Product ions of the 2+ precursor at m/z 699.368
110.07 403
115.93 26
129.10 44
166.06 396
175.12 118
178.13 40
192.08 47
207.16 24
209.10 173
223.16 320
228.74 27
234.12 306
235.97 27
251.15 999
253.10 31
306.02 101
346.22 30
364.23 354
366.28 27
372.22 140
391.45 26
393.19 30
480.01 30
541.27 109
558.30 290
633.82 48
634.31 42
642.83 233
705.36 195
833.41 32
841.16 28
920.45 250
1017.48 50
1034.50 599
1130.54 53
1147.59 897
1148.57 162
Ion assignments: 251.15 -> b_2; 1147.59 -> y_10; 1034.50 -> y_9; 110.07 -> H immonium; 364.23 -> b_3; 223.16 -> a_2; 558.30 -> y_5; 642.83 -> y_11 2+; 705.36 -> y_6; 175.12 -> y_1; 541.27 -> y_5-NH3; 1017.48 -> y_9-NH3; 633.82 -> y_11-H2O 2+; 634.31 -> y_11-NH3 2+
Suggested sequence: IHLNSQFPGTQR (confident, 99%)
Formula: C61H96N20O18 | Theoretical neutral mass: 1396.7211 Da | Matched intensity: 69% | Source protein: Selenocysteine lyase (SCLY, Q96I15) | Species: Homo sapiens | Residues whose order the peaks leave open: N4-Q6, P8-Q11

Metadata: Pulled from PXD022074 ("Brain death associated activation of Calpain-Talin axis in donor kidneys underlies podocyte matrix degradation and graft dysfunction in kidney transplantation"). Species of origin: Homo sapiens. Conditions of this sample: run type: fraction series; material: kidney cortex biopsy, pooled; fraction: gel slice 14. Protease for the digest: trypsin. Spectra from Q Exactive HF.